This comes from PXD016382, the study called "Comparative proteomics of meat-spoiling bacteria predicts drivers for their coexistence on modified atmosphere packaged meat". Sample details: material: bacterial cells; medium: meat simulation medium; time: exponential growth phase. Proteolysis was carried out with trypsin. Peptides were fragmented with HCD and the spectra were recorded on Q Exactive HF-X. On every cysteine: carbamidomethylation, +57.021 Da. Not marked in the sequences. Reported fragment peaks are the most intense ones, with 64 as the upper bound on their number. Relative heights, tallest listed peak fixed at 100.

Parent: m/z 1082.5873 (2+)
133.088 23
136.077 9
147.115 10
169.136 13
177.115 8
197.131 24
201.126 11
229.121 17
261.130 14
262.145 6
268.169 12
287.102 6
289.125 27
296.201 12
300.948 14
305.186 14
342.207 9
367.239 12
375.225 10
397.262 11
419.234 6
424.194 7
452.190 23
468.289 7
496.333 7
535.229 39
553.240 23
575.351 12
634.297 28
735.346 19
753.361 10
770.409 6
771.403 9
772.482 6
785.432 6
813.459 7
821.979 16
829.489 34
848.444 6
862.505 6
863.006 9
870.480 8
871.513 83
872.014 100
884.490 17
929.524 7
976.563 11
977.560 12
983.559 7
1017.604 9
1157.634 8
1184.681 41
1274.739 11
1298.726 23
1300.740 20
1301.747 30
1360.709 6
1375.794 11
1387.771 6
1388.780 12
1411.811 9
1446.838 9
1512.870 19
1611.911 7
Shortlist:
1) [Formyl]-M[Oxidation]IYTVTLNPSIDYIVHLK - 85%
Mods: formylation on the N-terminus and oxidation on M1
Molecular formula: C100H158N22O29S
Monoisotopic mass: 2163.1286 Da
Error: +14.5 ppm
Matched intensity: 34%
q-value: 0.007
Protein: Tagatose-6-phosphate kinase (pfkB, A0A7Z8CY49)
Residues: 1-18
Organism: Carnobacterium divergens
Precursor neutral mass: 2163.160 Da
Order not fixed by the main ion series: M1-I2, P9-D12, Y13-I14, H16-L17
Identified fragments: y1 (147.115), y3 (397.262), y4 (496.333), y6 (772.482), y10 (1184.681), y11 (1298.726), y12 (1411.811), y13 (1512.870), b2 (289.125), b3 (452.190), b4 (553.240), b6 (753.361), y7-NH3 (870.480), y16-H2O++ (929.524), b4-H2O (535.229), b5-H2O (634.297), b6-H2O (735.346), a2 (261.130), a3 (424.194), immonium Y (136.077)